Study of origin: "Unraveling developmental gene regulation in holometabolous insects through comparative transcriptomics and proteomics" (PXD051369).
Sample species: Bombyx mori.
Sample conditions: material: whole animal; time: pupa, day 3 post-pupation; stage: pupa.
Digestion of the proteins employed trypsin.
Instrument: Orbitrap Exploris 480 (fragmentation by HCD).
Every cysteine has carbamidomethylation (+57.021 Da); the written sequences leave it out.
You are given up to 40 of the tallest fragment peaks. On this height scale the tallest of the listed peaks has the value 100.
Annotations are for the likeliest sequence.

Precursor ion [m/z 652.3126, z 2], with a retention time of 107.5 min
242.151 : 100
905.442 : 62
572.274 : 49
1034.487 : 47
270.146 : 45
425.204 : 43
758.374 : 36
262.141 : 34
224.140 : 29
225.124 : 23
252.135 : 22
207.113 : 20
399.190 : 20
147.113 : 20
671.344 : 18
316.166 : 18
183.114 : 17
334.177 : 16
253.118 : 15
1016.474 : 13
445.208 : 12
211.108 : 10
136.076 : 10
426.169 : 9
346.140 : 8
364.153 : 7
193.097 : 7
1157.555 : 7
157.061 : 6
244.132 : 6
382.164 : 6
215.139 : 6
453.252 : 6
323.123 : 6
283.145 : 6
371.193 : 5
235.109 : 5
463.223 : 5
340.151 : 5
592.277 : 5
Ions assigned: 242.151 (a2); 905.442 (y7); 572.274 (y4); 1034.487 (y8); 270.146 (b2); 425.204 (y3); 758.374 (y6); 262.141 (y2); 252.135 (b2-H2O); 207.113 (int FS-CO); 399.190 (b3); 147.113 (y1); 671.344 (y5); 316.166 (int FSV-H2O); 334.177 (int FSV); 253.118 (b2-NH3); 1016.474 (y8-H2O); 136.076 (Y immonium); 426.169 (int FYD); 346.140 (int EFS-H2O); 364.153 (int EFS); 157.061 (b1); 244.132 (y2-H2O); 382.164 (b3-NH3); 371.193 (a3); 235.109 (int FS); 463.223 (int EFSV)
Proposed sequence: (ac)-NLEFSVFYDK (0.65); none of these (0.35)
Observed mass: 1302.611 Da